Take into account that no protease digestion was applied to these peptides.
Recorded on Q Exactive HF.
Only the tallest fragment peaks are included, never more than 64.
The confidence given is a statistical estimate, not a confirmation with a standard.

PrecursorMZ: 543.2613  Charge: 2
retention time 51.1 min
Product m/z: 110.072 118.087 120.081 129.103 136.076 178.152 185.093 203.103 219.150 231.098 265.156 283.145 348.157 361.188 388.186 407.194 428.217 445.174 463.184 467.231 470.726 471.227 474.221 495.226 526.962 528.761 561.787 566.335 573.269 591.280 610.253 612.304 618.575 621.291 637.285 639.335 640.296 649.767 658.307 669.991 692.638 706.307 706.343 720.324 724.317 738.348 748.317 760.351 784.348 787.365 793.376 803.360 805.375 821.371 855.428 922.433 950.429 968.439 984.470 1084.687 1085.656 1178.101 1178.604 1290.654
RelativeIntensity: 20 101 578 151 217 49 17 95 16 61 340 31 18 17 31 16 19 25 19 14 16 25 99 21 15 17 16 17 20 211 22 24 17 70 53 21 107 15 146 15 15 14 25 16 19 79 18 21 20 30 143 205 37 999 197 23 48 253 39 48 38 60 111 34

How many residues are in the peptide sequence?
It has 9 residues.

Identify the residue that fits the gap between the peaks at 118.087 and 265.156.
Gap: 147.069 | Match: phenylalanine (F) | Residue mass: 147.068

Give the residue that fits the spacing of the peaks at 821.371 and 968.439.
Gap of 147.068 observed, consistent with residue mass 147.068 for phenylalanine (F).

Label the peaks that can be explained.
  118.087 y1 +V
  265.156 y2 +F
  428.217 y3 +Y
  612.304 y5 +PS
  855.428 y7 +KD
  984.470 y8 +E
  231.098 b2 +TE
  474.221 b4 +KD
  658.307 b6 +PS
  821.371 b7 +Y
  968.439 b8 +F
  640.296 b6-18
  803.360 b7-18
  950.429 b8-18
  203.103 a2
  793.376 a7
  185.093 internal PS
  348.157 internal PSY
  463.184 internal DPSY
  495.226 internal PSYF
  120.081 imm(F)
  136.076 imm(Y)

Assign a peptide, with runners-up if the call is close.
TEKDPSYFV (prob. 99%)